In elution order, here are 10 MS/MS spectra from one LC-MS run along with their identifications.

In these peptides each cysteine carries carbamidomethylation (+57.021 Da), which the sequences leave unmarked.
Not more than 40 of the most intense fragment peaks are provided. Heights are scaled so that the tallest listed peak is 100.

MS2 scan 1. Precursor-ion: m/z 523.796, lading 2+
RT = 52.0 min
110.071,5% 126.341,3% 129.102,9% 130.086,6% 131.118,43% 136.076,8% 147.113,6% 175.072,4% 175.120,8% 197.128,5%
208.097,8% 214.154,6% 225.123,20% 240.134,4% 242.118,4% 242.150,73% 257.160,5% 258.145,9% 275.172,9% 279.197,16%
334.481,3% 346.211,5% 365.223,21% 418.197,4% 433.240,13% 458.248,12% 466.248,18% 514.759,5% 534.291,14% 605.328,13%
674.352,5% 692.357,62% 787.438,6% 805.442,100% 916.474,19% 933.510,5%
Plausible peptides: {"LQLSATSAQK": "99%"}
Interpreted peaks: 129.102 = y1-H2O; 130.086 = y1-NH3; 147.113 = y1; 214.154 = a2; 225.123 = b2-NH3; 242.150 = b2; 257.160 = y2-H2O; 258.145 = y2-NH3; 275.172 = y2; 346.211 = y3; 433.240 = y4; 458.248 = y9-H2O 2+; 534.291 = y5; 605.328 = y6; 674.352 = y7-H2O; 692.357 = y7; 787.438 = y8-H2O; 805.442 = y8; 916.474 = y9-NH3; 933.510 = y9

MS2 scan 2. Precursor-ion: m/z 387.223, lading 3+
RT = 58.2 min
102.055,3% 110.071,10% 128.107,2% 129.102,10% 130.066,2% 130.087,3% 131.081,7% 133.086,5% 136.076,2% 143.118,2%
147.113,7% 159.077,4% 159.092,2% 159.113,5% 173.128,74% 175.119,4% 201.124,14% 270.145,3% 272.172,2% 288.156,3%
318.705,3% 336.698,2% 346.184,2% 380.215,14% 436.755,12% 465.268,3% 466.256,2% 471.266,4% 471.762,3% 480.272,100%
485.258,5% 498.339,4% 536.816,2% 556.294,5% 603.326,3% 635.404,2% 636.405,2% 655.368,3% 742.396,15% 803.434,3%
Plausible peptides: {"SISISVARGGGR": "99%"}
Interpreted peaks: 173.128 = a2; 175.119 = y1; 201.124 = b2; 270.145 = b3-H2O; 288.156 = b3; 336.698 = y7 2+; 346.184 = y4; 380.215 = y8 2+; 436.755 = y9 2+; 471.266 = y10-H2O 2+; 471.762 = y10-NH3 2+; 480.272 = y10 2+; 485.258 = y5-NH3; 536.816 = y11 2+; 556.294 = y6-NH3; 655.368 = y7-NH3; 742.396 = y8-NH3

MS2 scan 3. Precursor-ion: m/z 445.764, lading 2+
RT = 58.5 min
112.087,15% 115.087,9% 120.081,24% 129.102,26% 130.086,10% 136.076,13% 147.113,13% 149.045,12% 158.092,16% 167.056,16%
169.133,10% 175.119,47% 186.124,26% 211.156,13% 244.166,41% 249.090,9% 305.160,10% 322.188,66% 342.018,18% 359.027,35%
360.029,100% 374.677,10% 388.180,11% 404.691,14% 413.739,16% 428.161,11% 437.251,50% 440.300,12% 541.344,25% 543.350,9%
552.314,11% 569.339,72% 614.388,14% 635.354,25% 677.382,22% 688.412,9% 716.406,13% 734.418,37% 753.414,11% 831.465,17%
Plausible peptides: {"RVLAEFR": "99%"}
Interpreted peaks: 112.087 = immonium R-NH3; 120.081 = immonium F; 158.092 = y1-NH3; 175.119 = y1; 305.160 = y2-NH3; 322.188 = y2; 437.251 = parent-NH3 2+; 440.300 = b4; 541.344 = a5; 552.314 = b5-NH3; 569.339 = b5; 635.354 = y5; 688.412 = a6; 716.406 = b6; 734.418 = y6

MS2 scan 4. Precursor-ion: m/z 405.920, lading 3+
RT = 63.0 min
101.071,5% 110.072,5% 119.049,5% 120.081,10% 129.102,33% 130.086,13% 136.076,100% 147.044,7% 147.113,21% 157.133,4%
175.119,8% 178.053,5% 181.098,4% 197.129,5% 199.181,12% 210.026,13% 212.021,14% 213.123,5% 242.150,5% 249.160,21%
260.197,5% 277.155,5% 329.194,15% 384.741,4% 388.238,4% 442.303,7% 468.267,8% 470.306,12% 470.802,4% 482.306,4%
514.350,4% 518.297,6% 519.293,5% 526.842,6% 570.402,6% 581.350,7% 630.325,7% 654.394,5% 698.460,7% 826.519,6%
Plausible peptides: {"YLLQQKPVVK": "99%"}
Interpreted peaks: 101.071 = immonium Q; 129.102 = y1-H2O; 130.086 = y1-NH3; 136.076 = immonium Y; 147.113 = y1; 197.129 = internal PV; 242.150 = internal LQ; 249.160 = a2; 277.155 = b2; 442.303 = y4; 470.306 = y8 2+; 518.297 = b4; 526.842 = y9 2+; 570.402 = y5; 698.460 = y6; 826.519 = y7

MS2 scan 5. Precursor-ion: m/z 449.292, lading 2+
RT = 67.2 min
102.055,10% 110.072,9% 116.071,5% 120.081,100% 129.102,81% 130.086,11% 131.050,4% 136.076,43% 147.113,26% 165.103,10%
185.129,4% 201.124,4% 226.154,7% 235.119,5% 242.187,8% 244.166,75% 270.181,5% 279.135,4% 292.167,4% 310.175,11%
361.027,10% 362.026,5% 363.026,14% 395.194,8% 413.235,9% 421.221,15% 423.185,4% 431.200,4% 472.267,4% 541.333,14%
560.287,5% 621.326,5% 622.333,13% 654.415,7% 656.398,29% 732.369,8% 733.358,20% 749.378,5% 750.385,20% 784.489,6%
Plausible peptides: {"IKLAIDPK": "98%"}
Interpreted peaks: 129.102 = y1-H2O; 130.086 = y1-NH3; 147.113 = y1; 226.154 = y2-H2O; 242.187 = b2; 244.166 = y2; 654.415 = b6; 656.398 = y6; 784.489 = y7

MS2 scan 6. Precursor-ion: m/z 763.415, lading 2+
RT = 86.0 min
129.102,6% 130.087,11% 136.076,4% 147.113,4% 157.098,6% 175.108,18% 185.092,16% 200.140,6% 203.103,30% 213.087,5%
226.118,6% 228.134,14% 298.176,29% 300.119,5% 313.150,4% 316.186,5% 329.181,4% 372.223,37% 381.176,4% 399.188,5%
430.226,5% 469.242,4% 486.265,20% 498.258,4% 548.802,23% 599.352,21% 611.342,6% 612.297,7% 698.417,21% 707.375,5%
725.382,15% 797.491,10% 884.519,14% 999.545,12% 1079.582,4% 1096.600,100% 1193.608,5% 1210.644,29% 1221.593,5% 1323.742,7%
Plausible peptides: {"TTINPDSVVLNPQK": "99%"}
Interpreted peaks: 129.102 = y1-H2O; 130.087 = y1-NH3; 147.113 = y1; 175.108 = a2; 185.092 = b2-H2O; 200.140 = internal IN-CO; 203.103 = b2; 213.087 = internal PD; 226.118 = internal PQ; 228.134 = internal IN; 298.176 = b3-H2O; 300.119 = internal PDS; 316.186 = b3; 329.181 = internal TIN; 372.223 = y3; 399.188 = internal PDSV; 430.226 = b4; 469.242 = y4-NH3; 486.265 = y4; 498.258 = internal PDSVV; 548.802 = y10 2+; 599.352 = y5; 611.342 = internal PDSVVL; 698.417 = y6; 797.491 = y7; 884.519 = y8; 999.545 = y9; 1079.582 = y10-NH3; 1096.600 = y10; 1193.608 = y11-NH3; 1210.644 = y11; 1323.742 = y12

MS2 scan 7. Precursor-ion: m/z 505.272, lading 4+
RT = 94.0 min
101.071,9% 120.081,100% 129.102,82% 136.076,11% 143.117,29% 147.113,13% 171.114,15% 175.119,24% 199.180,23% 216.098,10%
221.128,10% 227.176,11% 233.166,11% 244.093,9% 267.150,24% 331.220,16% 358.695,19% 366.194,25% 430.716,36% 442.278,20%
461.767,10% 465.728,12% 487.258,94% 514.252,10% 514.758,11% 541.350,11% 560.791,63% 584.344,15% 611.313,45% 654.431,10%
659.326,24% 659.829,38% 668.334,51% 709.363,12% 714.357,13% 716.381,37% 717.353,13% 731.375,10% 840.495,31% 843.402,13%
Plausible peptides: {"IKVDQVNTFLESSPERR": "99%"}
Interpreted peaks: 101.071 = immonium Q; 120.081 = immonium F; 175.119 = y1; 216.098 = internal NT; 244.093 = internal DQ; 331.220 = y2; 366.194 = y6 2+; 430.716 = y7 2+; 487.258 = y8 2+; 560.791 = y9 2+; 584.344 = b5; 611.313 = y10 2+; 659.326 = y11-H2O 2+; 659.829 = y11-NH3 2+; 668.334 = y11 2+; 709.363 = y12-NH3 2+; 714.357 = y6-NH3; 731.375 = y6; 843.402 = y7-NH3

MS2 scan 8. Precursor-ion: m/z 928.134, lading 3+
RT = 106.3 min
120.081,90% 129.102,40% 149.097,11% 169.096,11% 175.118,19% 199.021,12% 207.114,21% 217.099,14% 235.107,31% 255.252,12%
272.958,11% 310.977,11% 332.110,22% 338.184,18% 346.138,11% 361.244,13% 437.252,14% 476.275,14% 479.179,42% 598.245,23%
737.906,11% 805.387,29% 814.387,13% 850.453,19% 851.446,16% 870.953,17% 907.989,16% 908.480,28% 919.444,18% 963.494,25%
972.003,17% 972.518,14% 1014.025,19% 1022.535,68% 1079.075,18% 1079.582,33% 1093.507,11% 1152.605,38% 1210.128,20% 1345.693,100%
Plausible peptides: {"FSEDFITQGNGLKPTTSQNQLDTIK": "90%"}
Interpreted peaks: 120.081 = immonium F; 129.102 = y1-H2O; 207.114 = a2; 217.099 = b2-H2O; 235.107 = b2; 332.110 = internal SED; 346.138 = b3-H2O; 361.244 = y3; 476.275 = y4; 479.179 = b4; 870.953 = y16-NH3 2+; 907.989 = y17 2+; 963.494 = y18-NH3 2+; 972.003 = y18 2+; 1014.025 = y19-NH3 2+; 1022.535 = y19 2+; 1079.075 = y20 2+; 1079.582 = y20 2+ M+1; 1152.605 = y21 2+; 1210.128 = y22 2+; 1345.693 = y12

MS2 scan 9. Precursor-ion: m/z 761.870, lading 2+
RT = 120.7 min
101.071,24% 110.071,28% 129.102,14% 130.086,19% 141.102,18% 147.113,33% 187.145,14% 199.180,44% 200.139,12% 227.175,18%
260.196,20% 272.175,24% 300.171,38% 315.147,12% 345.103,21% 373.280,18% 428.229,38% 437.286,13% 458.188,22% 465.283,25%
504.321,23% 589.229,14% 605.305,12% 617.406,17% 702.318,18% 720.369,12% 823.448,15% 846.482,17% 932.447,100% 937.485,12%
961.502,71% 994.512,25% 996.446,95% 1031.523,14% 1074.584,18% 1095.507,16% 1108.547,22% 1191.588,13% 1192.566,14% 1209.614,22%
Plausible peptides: {"LWQVPDIYDM[Oxidation]AR": "90%"}
Interpreted peaks: 101.071 = immonium Q; 272.175 = a2; 300.171 = b2; 428.229 = b3; 720.369 = y6-CH4SO; 932.447 = y8-CH4SO; 996.446 = y8; 1031.523 = y9-CH4SO; 1095.507 = y9
Likely interfering peptide: IITHPNFNGNTLDNDIMLIK/3 at m/z 761.73, with 147.113 = y1; 227.175 = b2; 260.196 = y2; 373.280 = y3; 465.283 = b4; 504.321 = y4; 617.406 = y5; 823.448 = b7; 937.485 = b8; 961.502 = y8; 994.512 = b9; 1074.584 = y9; 1108.547 = b10

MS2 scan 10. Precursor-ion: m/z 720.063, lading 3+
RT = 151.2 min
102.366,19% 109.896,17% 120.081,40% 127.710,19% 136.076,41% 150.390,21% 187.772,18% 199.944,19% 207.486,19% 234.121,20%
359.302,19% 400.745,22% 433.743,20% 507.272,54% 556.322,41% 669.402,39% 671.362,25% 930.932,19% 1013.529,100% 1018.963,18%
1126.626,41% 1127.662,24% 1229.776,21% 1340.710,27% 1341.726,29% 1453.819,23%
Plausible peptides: {"TRQAVITNELVDIITGASSLG": "90%"}
Interpreted peaks: 433.743 = b8-H2O 2+; 507.272 = b9 2+; 556.322 = b5; 669.402 = b6; 1013.529 = b9; 1126.626 = b10; 1340.710 = b12; 1453.819 = b13

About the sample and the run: The sample was obtained from Saccharomyces cerevisiae. Conditions of this sample: material: mitochondria. Digestion of the proteins employed trypsin. Mass spectrometer: Orbitrap Exploris 480.